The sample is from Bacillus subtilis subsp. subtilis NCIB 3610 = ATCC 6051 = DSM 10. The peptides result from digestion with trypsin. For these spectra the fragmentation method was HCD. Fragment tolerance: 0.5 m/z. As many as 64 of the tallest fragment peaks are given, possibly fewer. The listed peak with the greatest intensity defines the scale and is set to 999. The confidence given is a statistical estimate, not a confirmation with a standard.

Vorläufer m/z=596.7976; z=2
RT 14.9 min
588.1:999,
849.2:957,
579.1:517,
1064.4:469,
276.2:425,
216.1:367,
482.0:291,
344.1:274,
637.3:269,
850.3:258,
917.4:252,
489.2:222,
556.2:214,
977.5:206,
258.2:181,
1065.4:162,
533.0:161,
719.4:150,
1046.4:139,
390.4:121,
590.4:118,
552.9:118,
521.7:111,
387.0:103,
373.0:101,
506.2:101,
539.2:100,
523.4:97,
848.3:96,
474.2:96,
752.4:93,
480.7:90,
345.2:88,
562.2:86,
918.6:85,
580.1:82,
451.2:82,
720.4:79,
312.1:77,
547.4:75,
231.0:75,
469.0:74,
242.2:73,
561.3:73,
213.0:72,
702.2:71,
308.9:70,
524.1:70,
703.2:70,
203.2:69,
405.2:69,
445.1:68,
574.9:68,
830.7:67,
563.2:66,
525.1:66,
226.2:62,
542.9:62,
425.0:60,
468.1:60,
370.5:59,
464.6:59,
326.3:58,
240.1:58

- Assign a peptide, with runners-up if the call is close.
    KSKPDMTEEK, probability 99%

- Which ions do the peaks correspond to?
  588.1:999 [precursor-H2O²⁺],
849.2:957 [y7],
579.1:517 [?],
1064.4:469 [y9],
276.2:425 [y2],
216.1:367 [b2],
482.0:291 [?],
344.1:274 [b3],
637.3:269 [y5],
850.3:258 [y7 13C],
917.4:252 [b8],
489.2:222 [y4-NH3 or y8²⁺],
556.2:214 [b5],
977.5:206 [y8],
258.2:181 [y2-H2O],
1065.4:162 [y9 13C],
533.0:161 [y9²⁺],
719.4:150 [?],
1046.4:139 [b9],
390.4:121 [?],
590.4:118 [?],
552.9:118 [?],
521.7:111 [?],
387.0:103 [?],
373.0:101 [?],
506.2:101 [y4],
539.2:100 [b5-NH3],
523.4:97 [?],
848.3:96 [?],
474.2:96 [?],
752.4:93 [y6],
480.7:90 [?],
345.2:88 [?],
562.2:86 [?],
918.6:85 [?],
580.1:82 [?],
451.2:82 [?],
720.4:79 [?],
312.1:77 [?],
547.4:75 [?],
231.0:75 [?],
469.0:74 [?],
242.2:73 [?],
561.3:73 [?],
213.0:72 [?],
702.2:71 [?],
308.9:70 [?],
524.1:70 [?],
703.2:70 [?],
203.2:69 [?],
405.2:69 [y3],
445.1:68 [?],
574.9:68 [?],
830.7:67 [?],
563.2:66 [?],
525.1:66 [?],
226.2:62 [?],
542.9:62 [?],
425.0:60 [y7²⁺],
468.1:60 [?],
370.5:59 [?],
464.6:59 [?],
326.3:58 [b3-H2O],
240.1:58 [?]

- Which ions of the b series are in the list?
  b2, b3, b5, b8 and b9.

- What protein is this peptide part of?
  Putative NAD(P)H nitroreductase YfhC (yfhC, O31571), residues 79 to 88.

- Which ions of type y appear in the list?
  y2, y3, y4, y5, y6, y7, y8 and y9.

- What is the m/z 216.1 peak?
  The signal at m/z 216.1 is annotated b2: the first 2 residues (KS), charge 1+.